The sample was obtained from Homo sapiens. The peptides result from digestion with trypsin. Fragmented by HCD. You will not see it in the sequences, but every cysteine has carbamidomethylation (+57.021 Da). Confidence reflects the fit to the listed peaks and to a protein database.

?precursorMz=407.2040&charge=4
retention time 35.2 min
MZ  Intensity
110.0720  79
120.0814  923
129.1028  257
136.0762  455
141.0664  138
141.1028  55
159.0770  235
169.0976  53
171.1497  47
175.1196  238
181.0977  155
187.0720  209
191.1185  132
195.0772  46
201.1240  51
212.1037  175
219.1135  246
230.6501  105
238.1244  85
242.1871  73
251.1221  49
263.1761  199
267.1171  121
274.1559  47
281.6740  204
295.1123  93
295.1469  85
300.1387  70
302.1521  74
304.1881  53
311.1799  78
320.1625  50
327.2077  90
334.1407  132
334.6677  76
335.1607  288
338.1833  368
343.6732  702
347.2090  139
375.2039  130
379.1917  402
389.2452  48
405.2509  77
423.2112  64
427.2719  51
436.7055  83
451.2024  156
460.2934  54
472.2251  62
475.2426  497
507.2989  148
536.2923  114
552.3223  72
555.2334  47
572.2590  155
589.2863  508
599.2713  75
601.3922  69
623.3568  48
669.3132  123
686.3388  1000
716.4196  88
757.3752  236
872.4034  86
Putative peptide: LKYMFADAPNHYR
Confidence: very strong
Competing matches: none
Modifications: none
Chemical formula: C75H108N20O19S
Monoisotopic mass: 1624.7820 Da
Error: +3.0 ppm
Protein: TBC1 domain family member 22B (TBC1D22B, Q9NU19)
Taxon: Homo sapiens
Measured neutral mass: 1624.787 Da
Order not shown by the fragments: L1-K2
Matched peaks: 110.0720 immonium H; 120.0814 immonium F; 136.0762 immonium Y; 141.1028 internal AP-CO; 159.0770 internal AD-CO; 169.0976 internal AP; 175.1196 y1+; 187.0720 internal AD; 191.1185 internal FA-CO; 212.1037 internal PN; 219.1135 internal FA; 238.1244 y3++; 242.1871 b2+; 267.1171 internal YM-CO; 295.1123 internal YM; 295.1469 y4++; 334.1407 internal FAD; 335.1607 y5-NH3++; 338.1833 y2+; 343.6732 y5++; 379.1917 y6++; 405.2509 b3+; 436.7055 y7++; 472.2251 y8++; 475.2426 y3+; 536.2923 b4+; 572.2590 y4-NH3+; 589.2863 y4+; 669.3132 y5-NH3+; 686.3388 y5+; 757.3752 y6+; 872.4034 y7+